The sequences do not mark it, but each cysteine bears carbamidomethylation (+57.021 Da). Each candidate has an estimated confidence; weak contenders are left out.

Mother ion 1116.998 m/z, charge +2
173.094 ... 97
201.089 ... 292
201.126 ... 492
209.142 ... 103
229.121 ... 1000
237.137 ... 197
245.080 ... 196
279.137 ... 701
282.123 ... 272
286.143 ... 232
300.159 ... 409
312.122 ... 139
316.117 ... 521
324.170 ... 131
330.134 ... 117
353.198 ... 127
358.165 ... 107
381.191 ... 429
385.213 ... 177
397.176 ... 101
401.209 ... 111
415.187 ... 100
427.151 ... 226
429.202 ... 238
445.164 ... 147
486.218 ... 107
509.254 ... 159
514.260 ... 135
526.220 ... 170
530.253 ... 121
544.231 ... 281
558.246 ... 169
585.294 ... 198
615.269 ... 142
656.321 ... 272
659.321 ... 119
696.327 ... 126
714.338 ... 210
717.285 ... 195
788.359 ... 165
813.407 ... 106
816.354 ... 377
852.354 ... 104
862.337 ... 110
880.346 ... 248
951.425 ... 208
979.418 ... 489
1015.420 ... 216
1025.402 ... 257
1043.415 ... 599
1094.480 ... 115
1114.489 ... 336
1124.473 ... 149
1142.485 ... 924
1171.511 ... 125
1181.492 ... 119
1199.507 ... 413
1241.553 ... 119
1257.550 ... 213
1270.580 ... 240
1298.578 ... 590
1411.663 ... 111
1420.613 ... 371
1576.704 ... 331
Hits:
* VEAEDLGVYYCFQGSHVPY | secure, 99%
Mods: only the fixed ones
Chemical formula: C102H141N23O32S
Theoretical neutral mass: 2231.9834 Da
Share of listed intensity explained: 46%
Bond coverage: 11 of 18
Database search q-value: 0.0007
Order not shown by the fragments: V1-E2, C11-Q13, G14-V17, P18-Y19
Annotated peaks: 201.126 a2 | 229.121 b2 | 279.137 y2 | 282.123 int GSH | 286.143 int DLG | 300.159 b3 | 312.122 int EAE-H2O | 316.117 int AED | 324.170 int SHV | 330.134 int EAE | 358.165 int EDL | 381.191 int GSHV | 385.213 int DLGV | 401.209 a4 | 415.187 int EDLG | 429.202 b4 | 445.164 int EAED | 526.220 b5-H2O | 544.231 b5 | 659.321 y6 | 696.327 b7-H2O | 714.338 b7 | 813.407 b8 | 1094.480 y9 | 1257.550 y10 | 1420.613 y11 | 1576.704 y13

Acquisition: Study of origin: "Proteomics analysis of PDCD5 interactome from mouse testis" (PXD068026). The sample was obtained from Mus musculus. Sample details: material: testis; genotype: wild type; extract: PDCD5 immunoprecipitate. Digestion was done with trypsin. Instrument used: Q Exactive Plus. The peak lists were processed by MaxQuant, which moves fragments of known charge to their 1+ m/z.